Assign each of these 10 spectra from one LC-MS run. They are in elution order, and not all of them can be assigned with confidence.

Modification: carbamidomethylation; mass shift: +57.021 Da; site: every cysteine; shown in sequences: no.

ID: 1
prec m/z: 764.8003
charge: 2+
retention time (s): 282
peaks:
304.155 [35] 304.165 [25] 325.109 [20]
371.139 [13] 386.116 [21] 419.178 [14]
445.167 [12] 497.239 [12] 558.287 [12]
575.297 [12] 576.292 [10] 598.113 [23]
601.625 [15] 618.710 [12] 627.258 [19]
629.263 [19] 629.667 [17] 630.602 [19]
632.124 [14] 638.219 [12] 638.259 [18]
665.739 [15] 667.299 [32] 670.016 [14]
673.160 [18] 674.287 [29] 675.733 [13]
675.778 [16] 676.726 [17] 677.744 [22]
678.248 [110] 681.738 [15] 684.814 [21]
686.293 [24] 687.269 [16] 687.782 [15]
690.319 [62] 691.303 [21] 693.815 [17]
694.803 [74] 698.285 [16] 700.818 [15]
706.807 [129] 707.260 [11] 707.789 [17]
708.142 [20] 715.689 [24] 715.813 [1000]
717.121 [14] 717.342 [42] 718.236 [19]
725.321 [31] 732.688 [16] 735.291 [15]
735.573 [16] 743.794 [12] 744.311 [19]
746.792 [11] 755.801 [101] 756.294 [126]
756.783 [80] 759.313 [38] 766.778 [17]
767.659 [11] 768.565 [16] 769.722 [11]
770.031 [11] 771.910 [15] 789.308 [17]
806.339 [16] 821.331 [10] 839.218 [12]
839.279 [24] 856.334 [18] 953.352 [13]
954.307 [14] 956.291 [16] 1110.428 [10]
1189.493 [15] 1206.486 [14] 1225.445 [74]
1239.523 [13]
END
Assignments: y2 +ER (304.165), y4 +RD (575.297), y5 +D (690.319), b7 (839.279), b8 +D (954.307), b9 +R (1110.428), b10 +D (1225.445), b11++ +E (677.744), y11-NH3++ (678.248), b5-H3PO4 (497.239), b8-H3PO4 (856.334), p-H3PO4++ (715.813), p-H2O++ (755.801), p-NH3++ (756.294)
Candidate peptides:
  RS(+79.97)PSSEDDRDER: 0.40
  RSPSS(+79.97)EDDRDER: 0.30
  RSPS(+79.97)SEDDRDER: 0.25

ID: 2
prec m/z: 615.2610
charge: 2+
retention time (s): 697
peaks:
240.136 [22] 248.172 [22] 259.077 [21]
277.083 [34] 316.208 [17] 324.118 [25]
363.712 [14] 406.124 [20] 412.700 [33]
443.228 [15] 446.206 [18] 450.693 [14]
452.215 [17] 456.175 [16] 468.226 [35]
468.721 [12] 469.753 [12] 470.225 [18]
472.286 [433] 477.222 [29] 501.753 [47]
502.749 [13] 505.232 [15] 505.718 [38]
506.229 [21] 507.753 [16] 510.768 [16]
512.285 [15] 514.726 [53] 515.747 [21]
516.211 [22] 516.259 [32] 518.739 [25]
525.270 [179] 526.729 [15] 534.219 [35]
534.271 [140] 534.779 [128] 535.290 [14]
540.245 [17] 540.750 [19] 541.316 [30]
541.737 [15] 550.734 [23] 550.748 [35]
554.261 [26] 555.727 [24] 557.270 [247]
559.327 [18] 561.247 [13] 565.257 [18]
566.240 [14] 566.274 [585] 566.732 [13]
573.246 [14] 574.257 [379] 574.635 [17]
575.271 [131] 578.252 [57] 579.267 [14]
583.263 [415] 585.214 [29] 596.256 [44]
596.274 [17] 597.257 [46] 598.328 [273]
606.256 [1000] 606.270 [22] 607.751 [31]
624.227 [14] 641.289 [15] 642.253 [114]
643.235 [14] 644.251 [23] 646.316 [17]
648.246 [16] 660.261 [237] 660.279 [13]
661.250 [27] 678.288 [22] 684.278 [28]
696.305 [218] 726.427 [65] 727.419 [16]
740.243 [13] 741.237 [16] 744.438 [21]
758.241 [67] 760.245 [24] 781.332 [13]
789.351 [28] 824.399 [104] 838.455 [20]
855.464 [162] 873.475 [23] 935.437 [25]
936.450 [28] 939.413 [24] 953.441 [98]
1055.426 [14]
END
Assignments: y4 (472.286), y6 +GS(+79.97) (696.305), y7 +K (824.399), y7++ (412.700), y8 +E (953.441), y8++ (477.222), y9++ +M(+15.99) (550.748), b2 +EM(+15.99) (277.083), b3 +E (406.124), b4 +K (534.219), b6 +GS(+79.97) (758.241), b9 +PSL (1055.426), y5-H3PO4 (541.316), y6-H3PO4 (598.328), y6-H2O (678.288), y7-H3PO4 (726.427), y7-H3PO4++ (363.712), y8-H3PO4 (855.464), y8-H2O (935.437), y8-H2O++ (468.226), y8-NH3++ (468.721), y9-H3PO4++ (501.753), y9-CH4SO++ (518.739), y9-H2O++ (541.737), b2-H2O (259.077), b4-CH4SO (470.225), b4-H2O (516.211), b6-H3PO4 (660.261), b6-H2O (740.243), a4 (506.229), p-H3PO4++ (566.274), p-CH4SO++ (583.263), p-H2O++ (606.256)
Candidate peptides:
  EM(+15.99)EKGS(+79.97)PSLR: 0.99

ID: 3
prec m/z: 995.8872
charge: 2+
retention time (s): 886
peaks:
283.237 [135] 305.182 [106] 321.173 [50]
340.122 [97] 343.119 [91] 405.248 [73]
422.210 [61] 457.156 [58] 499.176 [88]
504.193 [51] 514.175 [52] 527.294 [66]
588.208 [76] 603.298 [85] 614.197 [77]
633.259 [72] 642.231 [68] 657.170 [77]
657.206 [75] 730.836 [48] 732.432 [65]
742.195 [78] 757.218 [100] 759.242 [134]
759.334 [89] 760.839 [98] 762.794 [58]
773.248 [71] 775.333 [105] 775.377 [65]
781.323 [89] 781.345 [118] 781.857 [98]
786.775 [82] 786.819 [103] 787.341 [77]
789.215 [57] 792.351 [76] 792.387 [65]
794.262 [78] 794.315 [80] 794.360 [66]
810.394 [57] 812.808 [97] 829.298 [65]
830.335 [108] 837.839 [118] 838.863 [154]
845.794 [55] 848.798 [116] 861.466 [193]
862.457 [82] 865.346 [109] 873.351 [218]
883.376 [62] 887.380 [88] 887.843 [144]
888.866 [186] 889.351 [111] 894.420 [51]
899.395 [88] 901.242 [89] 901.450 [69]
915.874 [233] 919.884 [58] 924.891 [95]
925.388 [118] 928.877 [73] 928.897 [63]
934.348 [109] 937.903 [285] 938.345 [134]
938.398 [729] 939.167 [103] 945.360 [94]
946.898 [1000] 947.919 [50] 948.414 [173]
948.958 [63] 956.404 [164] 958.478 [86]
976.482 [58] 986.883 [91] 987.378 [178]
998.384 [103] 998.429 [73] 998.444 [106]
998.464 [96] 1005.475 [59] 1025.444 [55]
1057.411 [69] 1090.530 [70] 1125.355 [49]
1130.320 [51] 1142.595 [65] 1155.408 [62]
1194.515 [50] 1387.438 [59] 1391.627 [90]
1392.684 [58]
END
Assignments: y3 +ASK (305.182), y7 (732.432), y8 +E (861.466), y9 +D (976.482), y10 +N (1090.530), y13 +GED (1391.627), y15++ +TS(+79.97) (830.335), y16++ +D (887.843), y17++ +D (945.360), b6 (657.170), b8 +ED (901.242), b10 +ND (1130.320), b12 +EK (1387.438), b14++ +EA (794.262), y9-H2O (958.478), y14-H3PO4++ (730.836), y15-H3PO4++ (781.345), y16-H3PO4++ (838.863), p-H3PO4++ (946.898), p-H2O++ (986.883), p-NH3++ (987.378)
Candidate peptides:
  TDDTS(+79.97)GEDNDEKEAVASK: 0.80
  TDDT(+79.97)SGEDNDEKEAVASK: 0.15

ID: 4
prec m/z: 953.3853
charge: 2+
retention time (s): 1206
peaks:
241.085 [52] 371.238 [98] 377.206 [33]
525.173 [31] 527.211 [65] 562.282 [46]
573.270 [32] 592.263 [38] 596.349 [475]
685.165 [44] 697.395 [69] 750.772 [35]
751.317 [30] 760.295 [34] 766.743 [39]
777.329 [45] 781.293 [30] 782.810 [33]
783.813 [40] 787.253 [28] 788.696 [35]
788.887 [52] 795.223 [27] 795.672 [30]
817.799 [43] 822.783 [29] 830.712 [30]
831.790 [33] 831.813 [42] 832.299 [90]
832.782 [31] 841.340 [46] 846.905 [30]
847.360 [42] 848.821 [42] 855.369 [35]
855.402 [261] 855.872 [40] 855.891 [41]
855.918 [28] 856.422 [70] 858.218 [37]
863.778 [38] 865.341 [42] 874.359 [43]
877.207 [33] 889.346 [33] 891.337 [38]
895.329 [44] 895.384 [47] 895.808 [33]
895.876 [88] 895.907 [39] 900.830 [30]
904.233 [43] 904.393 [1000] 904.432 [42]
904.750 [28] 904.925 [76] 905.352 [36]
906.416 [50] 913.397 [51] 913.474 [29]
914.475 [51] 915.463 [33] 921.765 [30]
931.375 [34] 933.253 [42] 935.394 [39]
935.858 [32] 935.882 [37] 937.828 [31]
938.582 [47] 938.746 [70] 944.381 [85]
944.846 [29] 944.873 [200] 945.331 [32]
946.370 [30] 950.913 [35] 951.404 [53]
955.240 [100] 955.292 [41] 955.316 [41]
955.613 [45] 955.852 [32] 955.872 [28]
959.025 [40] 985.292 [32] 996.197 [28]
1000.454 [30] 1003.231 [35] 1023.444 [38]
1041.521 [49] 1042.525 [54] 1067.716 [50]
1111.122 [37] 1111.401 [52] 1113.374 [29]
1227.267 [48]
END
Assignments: y3 +PVR (371.238), y6 +PGA (596.349), y7 +T (697.395), y9 +SE (913.474), y10 +Q (1041.521), y16++ (889.346), b8-H3PO4 (895.329), b10-H3PO4 (1111.401), p-H3PO4++ (904.393), p-H2O++ (944.381), p-NH3++ (944.873), y10 M+1 (1042.525)
Candidate peptides:
  KTES(+79.97)GS(+79.97)DQSETPGAPVR: 0.45
  KT(+79.97)ESGS(+79.97)DQSETPGAPVR: 0.35
  KT(+79.97)ES(+79.97)GSDQSETPGAPVR: 0.10

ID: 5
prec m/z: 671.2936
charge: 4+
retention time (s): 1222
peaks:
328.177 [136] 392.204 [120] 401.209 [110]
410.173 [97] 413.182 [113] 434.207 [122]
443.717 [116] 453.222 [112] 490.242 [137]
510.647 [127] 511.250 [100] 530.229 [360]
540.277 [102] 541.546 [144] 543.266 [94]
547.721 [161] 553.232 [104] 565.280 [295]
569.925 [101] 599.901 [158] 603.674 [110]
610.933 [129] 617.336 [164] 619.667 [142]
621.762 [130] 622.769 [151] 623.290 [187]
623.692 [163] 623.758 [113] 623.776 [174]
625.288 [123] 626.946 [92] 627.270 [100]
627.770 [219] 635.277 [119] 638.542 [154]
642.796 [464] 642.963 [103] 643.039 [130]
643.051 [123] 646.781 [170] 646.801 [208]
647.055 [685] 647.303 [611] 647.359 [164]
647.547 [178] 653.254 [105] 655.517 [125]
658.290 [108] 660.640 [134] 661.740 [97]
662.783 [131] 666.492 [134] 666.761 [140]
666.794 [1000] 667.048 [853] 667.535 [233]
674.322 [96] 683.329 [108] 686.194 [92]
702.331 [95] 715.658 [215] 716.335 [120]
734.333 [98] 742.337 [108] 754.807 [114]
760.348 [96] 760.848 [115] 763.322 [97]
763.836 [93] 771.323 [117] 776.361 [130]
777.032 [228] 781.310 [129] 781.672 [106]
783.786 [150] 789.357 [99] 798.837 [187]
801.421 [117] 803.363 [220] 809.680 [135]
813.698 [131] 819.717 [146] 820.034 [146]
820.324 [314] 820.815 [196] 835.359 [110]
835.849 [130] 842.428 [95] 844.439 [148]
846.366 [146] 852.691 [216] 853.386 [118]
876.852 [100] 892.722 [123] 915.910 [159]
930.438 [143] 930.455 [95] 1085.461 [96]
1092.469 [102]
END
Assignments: y5 (565.280), y6 +H (702.331), y7 +V (801.421), y7++ (401.209), y8 +E (930.455), y13++ (716.335), y15++ +SS (803.363), y20+++ (715.658), b5 (653.254), b7 +SI (853.386), b15++ (820.324), y7-H2O++ (392.204), b7-H2O (835.359), b8-H3PO4 (842.428), b9-H3PO4++ (490.242), b9-H2O++ (530.229), p-H3PO4++++ (646.801), p-H2O++++ (666.794), p-NH3++++ (667.048)
Candidate peptides:
  KES(+79.97)LDSISHSSGSEDIEVHHSGHK: 0.80
  KESLDS(+79.97)ISHSSGSEDIEVHHSGHK: 0.05

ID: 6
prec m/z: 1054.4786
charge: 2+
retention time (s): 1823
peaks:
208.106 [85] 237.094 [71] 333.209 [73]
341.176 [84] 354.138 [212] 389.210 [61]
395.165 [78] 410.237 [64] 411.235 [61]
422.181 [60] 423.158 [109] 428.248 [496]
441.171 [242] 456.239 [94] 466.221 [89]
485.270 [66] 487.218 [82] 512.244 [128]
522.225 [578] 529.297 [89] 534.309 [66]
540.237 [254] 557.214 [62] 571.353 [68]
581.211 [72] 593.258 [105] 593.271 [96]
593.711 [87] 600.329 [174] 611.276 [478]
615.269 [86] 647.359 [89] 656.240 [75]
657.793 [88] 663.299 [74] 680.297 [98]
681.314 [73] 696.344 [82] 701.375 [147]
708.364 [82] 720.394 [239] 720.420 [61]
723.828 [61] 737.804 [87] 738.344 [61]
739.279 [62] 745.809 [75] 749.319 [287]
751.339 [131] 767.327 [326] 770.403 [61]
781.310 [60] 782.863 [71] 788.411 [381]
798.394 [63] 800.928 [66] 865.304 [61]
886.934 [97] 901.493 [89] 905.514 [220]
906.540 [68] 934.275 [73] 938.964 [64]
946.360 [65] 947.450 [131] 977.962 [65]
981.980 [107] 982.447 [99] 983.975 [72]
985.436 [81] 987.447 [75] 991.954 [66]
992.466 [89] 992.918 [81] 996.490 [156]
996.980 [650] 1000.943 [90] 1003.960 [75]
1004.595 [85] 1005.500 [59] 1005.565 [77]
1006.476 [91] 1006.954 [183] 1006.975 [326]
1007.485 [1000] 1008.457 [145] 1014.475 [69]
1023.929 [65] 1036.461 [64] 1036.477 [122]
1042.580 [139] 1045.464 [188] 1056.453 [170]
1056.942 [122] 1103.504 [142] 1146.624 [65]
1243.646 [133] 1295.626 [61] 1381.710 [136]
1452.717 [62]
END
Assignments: y4 (428.248), y5 +T (529.297), y6 +A (600.329), y7 +T (701.375), y8 +S (788.411), y9 +I (901.493), y13 (1243.646), y20++ (1003.960), b3 +TDH (354.138), b4 +S (441.171), b5 +V (540.237), b6 +A (611.276), b8 +SS(+79.97) (865.304), y4-H2O (410.237), y8-H2O (770.403), b4-H2O (423.158), b5-H2O (522.225), b6-H2O (593.271), b7-H2O (680.297), b8-H3PO4 (767.327), b15-H2O++ (745.809), a5 (512.244), p-H2O++ (1045.464), int. PSSAI (456.239)
Candidate peptides:
  TDHSVASS(+79.97)PSSAISTATPSPK: 0.70
  TDHSVAS(+79.97)SPSSAISTATPSPK: 0.30

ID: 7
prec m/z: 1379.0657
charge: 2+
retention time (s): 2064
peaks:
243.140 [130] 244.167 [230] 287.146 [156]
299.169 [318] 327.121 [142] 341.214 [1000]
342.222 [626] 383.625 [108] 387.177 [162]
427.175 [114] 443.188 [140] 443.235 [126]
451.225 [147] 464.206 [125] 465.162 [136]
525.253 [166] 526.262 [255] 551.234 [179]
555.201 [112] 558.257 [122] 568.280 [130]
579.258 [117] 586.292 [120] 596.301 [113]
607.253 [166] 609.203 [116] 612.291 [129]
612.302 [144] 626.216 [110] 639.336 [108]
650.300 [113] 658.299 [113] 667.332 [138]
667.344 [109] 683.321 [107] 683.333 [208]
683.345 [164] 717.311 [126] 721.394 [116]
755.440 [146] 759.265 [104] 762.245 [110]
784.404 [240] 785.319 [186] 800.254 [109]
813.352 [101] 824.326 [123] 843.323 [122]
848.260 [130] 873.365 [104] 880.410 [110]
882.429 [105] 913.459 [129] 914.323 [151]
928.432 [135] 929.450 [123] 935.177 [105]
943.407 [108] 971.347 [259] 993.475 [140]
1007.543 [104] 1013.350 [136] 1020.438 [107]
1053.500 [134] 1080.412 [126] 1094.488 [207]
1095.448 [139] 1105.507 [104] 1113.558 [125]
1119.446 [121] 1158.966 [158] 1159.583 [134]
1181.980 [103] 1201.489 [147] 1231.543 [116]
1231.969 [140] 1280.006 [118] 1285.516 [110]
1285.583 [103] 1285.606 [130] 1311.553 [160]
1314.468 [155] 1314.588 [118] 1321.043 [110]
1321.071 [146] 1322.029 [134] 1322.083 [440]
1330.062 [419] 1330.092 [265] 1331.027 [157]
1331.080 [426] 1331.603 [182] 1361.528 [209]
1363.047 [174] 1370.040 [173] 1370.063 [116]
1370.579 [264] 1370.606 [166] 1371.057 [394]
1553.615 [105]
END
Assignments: y2 +PK (244.167), y3 +P (341.214), y7 (784.404), y8 +E (913.459), y11 +NEE (1285.583), b6 (658.299), b9 +GNV (928.432), b10 +S(+79.97) (1095.448), y20-H3PO4++ (1094.488), y22-H3PO4++ (1201.489), b16-NH3++ (914.323), p-H3PO4++ (1330.092), p-H2O++ (1370.063), p-NH3++ (1370.579)
Candidate peptides:
  EKDVADGNVS(+79.97)DFDNEEEEQSVPPK: 0.90

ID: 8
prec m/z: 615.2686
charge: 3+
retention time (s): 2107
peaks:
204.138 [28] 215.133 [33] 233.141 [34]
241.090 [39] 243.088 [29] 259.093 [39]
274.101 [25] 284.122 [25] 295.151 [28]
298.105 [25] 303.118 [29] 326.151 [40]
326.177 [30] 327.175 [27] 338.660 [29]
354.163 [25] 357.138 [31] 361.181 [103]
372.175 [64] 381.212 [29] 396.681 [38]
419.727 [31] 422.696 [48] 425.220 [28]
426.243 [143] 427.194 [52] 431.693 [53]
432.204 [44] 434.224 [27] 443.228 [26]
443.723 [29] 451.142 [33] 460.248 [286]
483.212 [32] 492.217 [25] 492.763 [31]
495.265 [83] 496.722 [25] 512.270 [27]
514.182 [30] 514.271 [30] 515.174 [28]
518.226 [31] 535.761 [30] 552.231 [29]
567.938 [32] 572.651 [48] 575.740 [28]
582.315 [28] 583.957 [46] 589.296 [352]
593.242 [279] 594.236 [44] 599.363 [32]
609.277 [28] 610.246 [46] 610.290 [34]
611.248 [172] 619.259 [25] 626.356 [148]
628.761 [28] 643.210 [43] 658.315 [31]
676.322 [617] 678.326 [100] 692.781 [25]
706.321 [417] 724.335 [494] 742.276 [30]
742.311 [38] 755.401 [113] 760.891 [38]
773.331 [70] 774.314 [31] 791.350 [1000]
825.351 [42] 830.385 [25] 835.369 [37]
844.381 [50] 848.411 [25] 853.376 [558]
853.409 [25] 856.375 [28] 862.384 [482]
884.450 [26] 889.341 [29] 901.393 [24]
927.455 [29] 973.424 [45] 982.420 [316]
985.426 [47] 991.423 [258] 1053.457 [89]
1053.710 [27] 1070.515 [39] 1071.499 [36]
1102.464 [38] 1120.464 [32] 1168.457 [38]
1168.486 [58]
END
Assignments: y3 +EGR (361.181), y4 +V (460.248), y5 +E (589.296), y5++ (295.151), y6 +S (676.322), y6++ (338.660), y7 +D (791.350), y8 +A (862.384), y8++ (431.693), y9 +E (991.423), y10 +E (1120.464), b5 (611.248), b6 +L (724.335), b7 +E (853.376), b7++ (427.194), b8 +E (982.420), b9 +A (1053.457), b10 +D (1168.486), b12++ +SE (692.781), b13++ +V (742.311), y4-NH3 (443.228), y6-H2O (658.315), y7-H2O (773.331), y7-NH3 (774.314), y8-H2O (844.381), y8-H2O++ (422.696), y9-H2O (973.424), y10-H2O (1102.464), y10-NH3++ (552.231), b4-H3PO4 (426.243), b5-H2O (593.242), b6-H3PO4 (626.356), b6-H2O (706.321), b6-NH3++ (354.163), b7-H3PO4 (755.401), b7-H2O (835.369), b8-H3PO4 (884.450), b9-H2O++ (518.226), b10-H3PO4 (1070.515), b10-H3PO4++ (535.761), b10-H2O++ (575.740), b11-H2O++ (619.259), int. EE (259.093), int. ADS (274.101), int. LEE (372.175)
Candidate peptides:
  RSS(+79.97)LSLEEADSEVEGR: 0.55
  RS(+79.97)SLSLEEADSEVEGR: 0.40

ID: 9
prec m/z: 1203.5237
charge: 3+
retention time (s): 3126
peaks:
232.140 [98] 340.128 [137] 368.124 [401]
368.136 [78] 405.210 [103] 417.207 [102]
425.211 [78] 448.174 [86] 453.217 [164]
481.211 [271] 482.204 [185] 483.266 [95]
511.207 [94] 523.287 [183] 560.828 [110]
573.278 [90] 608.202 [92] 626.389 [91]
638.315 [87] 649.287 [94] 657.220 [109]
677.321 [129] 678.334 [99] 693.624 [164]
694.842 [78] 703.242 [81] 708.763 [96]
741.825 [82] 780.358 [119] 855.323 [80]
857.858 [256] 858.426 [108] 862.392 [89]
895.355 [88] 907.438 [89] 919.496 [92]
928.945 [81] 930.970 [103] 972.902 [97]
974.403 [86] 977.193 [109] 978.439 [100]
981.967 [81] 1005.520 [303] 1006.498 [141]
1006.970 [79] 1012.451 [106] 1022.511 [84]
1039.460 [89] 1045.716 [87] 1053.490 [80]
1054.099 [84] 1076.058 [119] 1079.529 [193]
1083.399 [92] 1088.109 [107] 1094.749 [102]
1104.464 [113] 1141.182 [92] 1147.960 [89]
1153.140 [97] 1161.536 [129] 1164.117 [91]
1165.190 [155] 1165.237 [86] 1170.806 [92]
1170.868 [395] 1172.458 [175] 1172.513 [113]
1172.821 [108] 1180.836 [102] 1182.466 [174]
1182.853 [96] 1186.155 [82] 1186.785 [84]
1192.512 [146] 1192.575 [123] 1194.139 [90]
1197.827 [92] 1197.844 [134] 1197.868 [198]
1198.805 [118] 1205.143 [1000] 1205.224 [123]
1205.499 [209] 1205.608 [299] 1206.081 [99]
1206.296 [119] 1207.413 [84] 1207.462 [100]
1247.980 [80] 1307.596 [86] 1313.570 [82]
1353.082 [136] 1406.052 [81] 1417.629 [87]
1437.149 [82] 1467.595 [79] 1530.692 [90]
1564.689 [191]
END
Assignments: y15++ (857.858), y17++ +ET (972.902), y28++ (1564.689), b3 +M(+15.99)GY (368.124), b4 +L (481.211), b6 +PV (677.321), b9 +QTV (1005.520), y21-H2O++ (1172.458), y26-H3PO4++ (1417.629), a3 (340.128), a4 (453.217), p-H3PO4+++ (1170.868), p-NH3+++ (1197.844)
Candidate peptides:
  M(+15.99)GYLPVQTVLEGDNMETPASSPQLSHDDTHS(+79.97)R: 0.20
  M(+15.99)GYLPVQTVLEGDNMETPASSPQLS(+79.97)HDDTHSR: 0.15
  M(+15.99)GYLPVQTVLEGDNMETPASS(+79.97)PQLSHDDTHSR: 0.10
  M(+15.99)GYLPVQTVLEGDNMETPASSPQLSHDDT(+79.97)HSR: 0.10
  another sequence or form: 0.45

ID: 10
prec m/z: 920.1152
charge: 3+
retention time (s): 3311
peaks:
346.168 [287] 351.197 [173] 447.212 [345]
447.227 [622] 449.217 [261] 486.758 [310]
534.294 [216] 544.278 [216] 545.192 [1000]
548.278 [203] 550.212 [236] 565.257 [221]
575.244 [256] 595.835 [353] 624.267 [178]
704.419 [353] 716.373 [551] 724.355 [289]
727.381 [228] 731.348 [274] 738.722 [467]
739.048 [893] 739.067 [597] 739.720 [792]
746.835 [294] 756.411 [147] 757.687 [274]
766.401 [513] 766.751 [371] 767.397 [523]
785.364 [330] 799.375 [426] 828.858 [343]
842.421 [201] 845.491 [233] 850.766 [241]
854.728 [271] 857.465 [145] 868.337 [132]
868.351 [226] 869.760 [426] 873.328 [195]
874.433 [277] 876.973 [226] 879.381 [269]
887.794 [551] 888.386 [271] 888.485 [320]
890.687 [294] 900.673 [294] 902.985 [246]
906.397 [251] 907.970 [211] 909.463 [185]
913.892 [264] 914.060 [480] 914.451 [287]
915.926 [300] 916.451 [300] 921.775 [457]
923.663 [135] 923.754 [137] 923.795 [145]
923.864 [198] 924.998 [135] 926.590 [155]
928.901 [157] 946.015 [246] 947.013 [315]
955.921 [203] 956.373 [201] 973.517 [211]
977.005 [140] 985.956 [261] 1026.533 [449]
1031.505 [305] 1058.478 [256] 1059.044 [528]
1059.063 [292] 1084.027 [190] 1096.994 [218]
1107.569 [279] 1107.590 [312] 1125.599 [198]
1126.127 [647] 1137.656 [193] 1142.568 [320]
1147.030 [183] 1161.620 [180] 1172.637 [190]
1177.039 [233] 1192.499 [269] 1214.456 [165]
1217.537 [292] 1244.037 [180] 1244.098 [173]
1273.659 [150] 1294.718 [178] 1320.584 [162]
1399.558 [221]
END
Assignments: y6 (704.419), y18++ (946.015), y20++ +PE (1059.063), y21++ +P (1107.590), b4 (545.192), b7 +PPE (868.351), b23++ (1244.098), y11-NH3 (1172.637), b4-H3PO4 (447.227), b5-H3PO4 (544.278), p-NH3+++ (914.451)
Candidate peptides:
  ISYT(+79.97)PPESPVPSYASSTPLHVPVPR: 0.30
  IS(+79.97)YTPPESPVPSYASSTPLHVPVPR: 0.20
  another sequence or form: 0.50

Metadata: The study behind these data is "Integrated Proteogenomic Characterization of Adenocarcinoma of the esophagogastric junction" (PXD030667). Sample: Homo sapiens. Tissue ground in liquid nitrogen, Triton X-100 lysis, TCA precipitation, trypsin digestion; IMAC phosphopeptide enrichment for phosphoproteome; nanoElute nanoLC on 25 cm C18 column, timsTOF Pro in PASEF mode. The protease here was trypsin.